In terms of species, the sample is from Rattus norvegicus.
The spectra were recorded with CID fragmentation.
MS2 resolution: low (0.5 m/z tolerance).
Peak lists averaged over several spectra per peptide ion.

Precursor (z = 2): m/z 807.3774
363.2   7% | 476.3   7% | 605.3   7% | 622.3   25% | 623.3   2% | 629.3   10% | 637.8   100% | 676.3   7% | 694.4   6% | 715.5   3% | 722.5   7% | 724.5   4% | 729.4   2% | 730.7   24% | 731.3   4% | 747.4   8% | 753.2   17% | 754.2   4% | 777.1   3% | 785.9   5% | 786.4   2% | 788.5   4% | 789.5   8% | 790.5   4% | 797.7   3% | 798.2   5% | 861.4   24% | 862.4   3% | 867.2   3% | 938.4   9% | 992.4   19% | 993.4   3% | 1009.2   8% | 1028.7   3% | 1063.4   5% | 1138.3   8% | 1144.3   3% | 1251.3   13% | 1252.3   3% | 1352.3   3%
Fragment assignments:
* 363.2 = y3+
* 476.3 = y4+
* 622.3 = b6+
* 623.3 = b6+ M+1
* 629.3 = y12-H2O++ or y12-NH3++
* 637.8 = y12++
* 676.3 = y6+
* 694.4 = y13++
* 729.4 = y7-H2O+
* 747.4 = y7+
* 753.2 = b7+
* 754.2 = b7+ M+1
* 861.4 = y8+
* 862.4 = y8+ M+1
* 867.2 = b8+
* 938.4 = b9+
* 992.4 = y9+
* 993.4 = y9+ M+1
* 1063.4 = y10+
* 1138.3 = b11+
* 1251.3 = b12+
* 1252.3 = b12+ M+1
Candidates, best first:
1) Q(-17.03)DLPNAMNAAEITDK (almost certain, 99%)
Elemental formula: C67H108N18O26S; Calculated mass: 1612.7403 Da; Share of listed intensity explained: 74%; Order not fixed by the main ion series: Q1-D2, P4-N5, A10-E11, T13-K15